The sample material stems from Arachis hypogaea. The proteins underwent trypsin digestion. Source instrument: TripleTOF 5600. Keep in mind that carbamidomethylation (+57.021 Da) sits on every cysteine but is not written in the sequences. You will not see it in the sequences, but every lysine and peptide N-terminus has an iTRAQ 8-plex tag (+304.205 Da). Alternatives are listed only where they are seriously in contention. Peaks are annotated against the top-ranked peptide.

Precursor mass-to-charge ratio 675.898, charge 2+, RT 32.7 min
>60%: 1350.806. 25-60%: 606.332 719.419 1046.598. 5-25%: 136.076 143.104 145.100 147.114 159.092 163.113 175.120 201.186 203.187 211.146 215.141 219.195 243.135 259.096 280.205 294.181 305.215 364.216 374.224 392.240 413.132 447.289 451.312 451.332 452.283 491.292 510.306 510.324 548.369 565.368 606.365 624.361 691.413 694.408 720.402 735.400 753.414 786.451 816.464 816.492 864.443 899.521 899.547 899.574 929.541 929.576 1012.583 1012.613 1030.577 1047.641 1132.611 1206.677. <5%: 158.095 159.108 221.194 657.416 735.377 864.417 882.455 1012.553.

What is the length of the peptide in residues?
Peptide length = 8 residues.

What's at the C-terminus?
Arginine (R).

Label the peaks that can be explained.
158.095 y1-NH3
175.120 y1
305.215 tag ion
452.283 b1
565.368 b2
657.416 y5
694.408 b3
786.451 y6
1046.598 b6-NH3
1350.806 precursor

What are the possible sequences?
FLEIQQLR (prob. 95%)

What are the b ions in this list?
b1, b2 and b3.